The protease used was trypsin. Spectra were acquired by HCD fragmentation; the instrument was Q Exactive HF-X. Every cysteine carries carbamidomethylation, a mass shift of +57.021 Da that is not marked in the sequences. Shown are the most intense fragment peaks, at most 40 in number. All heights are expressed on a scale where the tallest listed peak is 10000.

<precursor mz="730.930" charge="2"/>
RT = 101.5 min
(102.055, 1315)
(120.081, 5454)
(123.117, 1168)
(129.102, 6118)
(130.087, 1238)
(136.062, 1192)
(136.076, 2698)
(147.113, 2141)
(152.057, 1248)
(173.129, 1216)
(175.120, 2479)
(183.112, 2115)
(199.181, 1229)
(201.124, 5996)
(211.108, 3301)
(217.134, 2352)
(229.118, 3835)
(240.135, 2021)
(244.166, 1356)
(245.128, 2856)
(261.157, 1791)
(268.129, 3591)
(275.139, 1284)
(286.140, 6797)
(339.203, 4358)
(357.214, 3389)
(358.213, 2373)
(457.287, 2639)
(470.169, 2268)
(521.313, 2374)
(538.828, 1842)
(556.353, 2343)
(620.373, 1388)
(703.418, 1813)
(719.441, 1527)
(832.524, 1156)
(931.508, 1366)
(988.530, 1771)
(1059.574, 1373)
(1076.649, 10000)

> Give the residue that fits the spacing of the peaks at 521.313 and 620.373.
Between the peaks lies a gap of 99.060, matching valine (V), for which the residue mass is 99.068.

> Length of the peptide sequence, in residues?
Number of residues: 13.

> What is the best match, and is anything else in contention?
Q[Deamidated]VGVPFIVVFLNK (near certain, 99%)

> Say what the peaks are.
147.113 y1, 261.157 y2, 521.313 y4, 620.373 y5, 719.441 y6, 832.524 y7, 1076.649 y9, 538.828 y9²⁺, 229.118 b2, 286.140 b3, 129.102 y1-H2O, 130.087 y1-NH3, 357.214 y3-NH3, 211.108 b2-H2O, 268.129 b3-H2O, 102.055 a1, 201.124 a2, 217.134 internal-PF-CO, 245.128 internal-PF, 358.213 internal-PFI, 556.353 internal-PFIVV, 703.418 internal-PFIVVF, 120.081 imm(F)

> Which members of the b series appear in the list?
b2 and b3.

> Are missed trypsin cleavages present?
No missed cleavages.